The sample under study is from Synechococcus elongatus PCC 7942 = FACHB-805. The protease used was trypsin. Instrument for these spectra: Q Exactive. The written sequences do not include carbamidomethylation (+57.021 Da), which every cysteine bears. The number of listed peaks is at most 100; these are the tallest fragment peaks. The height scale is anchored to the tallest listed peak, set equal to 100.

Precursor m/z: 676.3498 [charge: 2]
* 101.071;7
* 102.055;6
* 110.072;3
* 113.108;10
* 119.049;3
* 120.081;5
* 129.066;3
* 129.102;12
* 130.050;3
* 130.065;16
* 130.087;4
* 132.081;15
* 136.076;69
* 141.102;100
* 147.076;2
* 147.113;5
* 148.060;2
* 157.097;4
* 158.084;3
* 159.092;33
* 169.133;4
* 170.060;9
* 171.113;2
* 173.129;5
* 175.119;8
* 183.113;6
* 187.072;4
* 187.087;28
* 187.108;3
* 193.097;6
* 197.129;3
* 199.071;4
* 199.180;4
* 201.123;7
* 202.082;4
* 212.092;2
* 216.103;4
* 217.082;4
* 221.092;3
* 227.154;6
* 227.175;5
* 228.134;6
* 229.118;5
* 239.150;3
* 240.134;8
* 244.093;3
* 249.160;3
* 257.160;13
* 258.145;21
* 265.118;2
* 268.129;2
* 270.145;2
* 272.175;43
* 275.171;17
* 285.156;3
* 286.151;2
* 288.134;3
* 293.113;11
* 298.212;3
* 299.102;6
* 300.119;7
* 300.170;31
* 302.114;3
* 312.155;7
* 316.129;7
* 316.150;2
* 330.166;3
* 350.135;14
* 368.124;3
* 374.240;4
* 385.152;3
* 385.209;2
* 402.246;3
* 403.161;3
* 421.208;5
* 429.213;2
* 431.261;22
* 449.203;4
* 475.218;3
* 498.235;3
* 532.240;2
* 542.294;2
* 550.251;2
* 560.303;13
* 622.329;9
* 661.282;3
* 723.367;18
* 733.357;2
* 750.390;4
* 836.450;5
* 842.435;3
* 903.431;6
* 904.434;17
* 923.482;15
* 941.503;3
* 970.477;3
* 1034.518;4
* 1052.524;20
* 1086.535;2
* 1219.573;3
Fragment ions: [(147.113, "y_1 +K"), (275.171, "y_2 +Q"), (374.240, "y_3 +V"), (431.261, "y_4 +G"), (560.303, "y_5 +E"), (723.367, "y_6 +Y"), (836.450, "y_7 +I"), (923.482, "y_8 +S"), (1052.524, "y_9 +E"), (300.170, "b_2 +LW"), (429.213, "b_3 +E"), (129.102, "y_1-H2O"), (130.087, "y_1-NH3"), (257.160, "y_2-H2O"), (258.145, "y_2-NH3"), (542.294, "y_5-H2O"), (1034.518, "y_9-H2O"), (498.235, "b_4-H2O"), (903.431, "b_7-H2O"), (272.175, "a_2"), (285.156, "int(GVQ)"), (312.155, "int(ESI-H2O)"), (330.166, "int(ESI)"), (350.135, "int(YEG)"), (385.152, "int(WES-H2O)"), (403.161, "int(WES)"), (449.203, "int(YEGV)"), (101.071, "Imm-Q"), (102.055, "Imm-E"), (136.076, "Imm-Y"), (159.092, "Imm-W")]
Suggested sequence: LWESIYEGVQK (confidence 99%)
Molecular formula: C63H94N14O19
Error: +2.3 ppm
Explained intensity: 49%
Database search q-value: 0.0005
Neutral mass: 1350.685 Da